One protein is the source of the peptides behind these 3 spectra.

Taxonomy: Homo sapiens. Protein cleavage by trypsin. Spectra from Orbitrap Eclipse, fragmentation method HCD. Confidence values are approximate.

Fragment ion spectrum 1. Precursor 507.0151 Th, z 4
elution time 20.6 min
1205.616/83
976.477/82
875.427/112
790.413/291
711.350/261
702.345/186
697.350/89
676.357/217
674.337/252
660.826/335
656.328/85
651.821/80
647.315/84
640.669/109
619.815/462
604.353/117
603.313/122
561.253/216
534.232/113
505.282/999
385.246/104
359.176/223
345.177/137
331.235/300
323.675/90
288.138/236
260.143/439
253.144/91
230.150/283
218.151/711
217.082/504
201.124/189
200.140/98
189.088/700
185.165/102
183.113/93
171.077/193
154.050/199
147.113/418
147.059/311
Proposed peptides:
#1 SETKDLLFRDDTVC[+71.0371]LAK [0.90]
Peak labels: 147.113 [y1], 189.088 [a2], 200.140 [y2-H2O], 201.124 [y2-NH3], 217.082 [b2], 218.151 [y2], 230.150 [int TK], 253.144 [y4++], 260.143 [int C[+71.0371]L-CO], 288.138 [int C[+71.0371]L], 331.235 [y3], 345.177 [int TKD], 359.176 [int C[+71.0371]LA], 505.282 [y4], 534.232 [int FRDD], 561.253 [b5], 603.313 [b10++], 604.353 [y5], 619.815 [y10++], 651.821 [b11-H2O++], 656.328 [b6-H2O], 660.826 [b11++], 674.337 [b6], 676.357 [y11++], 702.345 [b12-H2O++], 711.350 [b12++], 790.413 [y13++], 1205.616 [b10]

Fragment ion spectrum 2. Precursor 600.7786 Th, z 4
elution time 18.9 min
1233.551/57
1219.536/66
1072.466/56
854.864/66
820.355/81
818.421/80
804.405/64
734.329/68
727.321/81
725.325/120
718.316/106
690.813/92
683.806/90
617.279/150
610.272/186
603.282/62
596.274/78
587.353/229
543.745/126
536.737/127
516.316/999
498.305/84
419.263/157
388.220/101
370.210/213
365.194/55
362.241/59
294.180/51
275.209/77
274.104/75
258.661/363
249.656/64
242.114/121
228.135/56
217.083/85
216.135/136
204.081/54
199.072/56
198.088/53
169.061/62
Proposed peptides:
#1 INHC[+57.0215]RFDEFFSEGC[+71.0371]APGSKK [0.90]
Peak labels: 199.072 [int SE-H2O], 216.135 [int SK], 217.083 [int SE], 228.135 [b2], 242.114 [int PGS], 249.656 [y5-H2O++], 258.661 [y5++], 274.104 [int SEG], 275.209 [y2], 294.180 [y6++], 362.241 [y3], 365.194 [b3], 370.210 [int PGSK], 419.263 [y4], 498.305 [y5-H2O], 516.316 [y5], 536.737 [b8++], 587.353 [y6], 596.274 [precursor-H2O++++], 610.272 [b9++], 683.806 [b10++], 718.316 [b11-H2O++], 727.321 [b11++], 818.421 [y8], 820.355 [b13++], 1072.466 [b8], 1219.536 [b9]

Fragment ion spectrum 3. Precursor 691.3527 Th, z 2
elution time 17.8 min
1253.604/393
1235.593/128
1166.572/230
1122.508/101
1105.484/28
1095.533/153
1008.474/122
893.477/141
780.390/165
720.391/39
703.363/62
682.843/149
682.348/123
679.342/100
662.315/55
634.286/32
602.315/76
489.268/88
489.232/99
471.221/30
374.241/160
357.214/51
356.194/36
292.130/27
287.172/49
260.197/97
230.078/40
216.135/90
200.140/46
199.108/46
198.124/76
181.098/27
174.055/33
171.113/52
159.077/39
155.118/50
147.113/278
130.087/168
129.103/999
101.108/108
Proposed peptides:
#1 KSASDLTW[+3.9949]DNLK [0.90]
Peak labels: 101.108 [a1], 129.103 [y1-H2O], 130.087 [y1-NH3], 147.113 [y1], 159.077 [int SA], 198.124 [b2-H2O], 199.108 [b2-NH3], 216.135 [b2], 230.078 [int DN], 260.197 [y2], 287.172 [b3], 292.130 [int TW[+3.9949]], 356.194 [b4-H2O], 357.214 [y3-NH3], 374.241 [y3], 471.221 [b5-H2O], 489.232 [b5], 489.268 [y4], 602.315 [b6], 662.315 [y5-NH3], 679.342 [y5], 682.348 [precursor-H2O++], 682.843 [precursor-NH3++], 703.363 [b7], 780.390 [y6], 893.477 [y7], 1008.474 [b9], 1095.533 [y9], 1105.484 [b10-NH3], 1122.508 [b10], 1166.572 [y10], 1235.593 [b11], 1253.604 [y11]

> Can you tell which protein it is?
Serotransferrin (TF, P02787).

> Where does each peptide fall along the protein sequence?
KSASDLTWDNLK (453-464), INHCRFDEFFSEGCAPGSKK (490-509), SETKDLLFRDDTVCLAK (643-659).

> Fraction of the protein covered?
Together they cover 49 out of 698 residues (7%).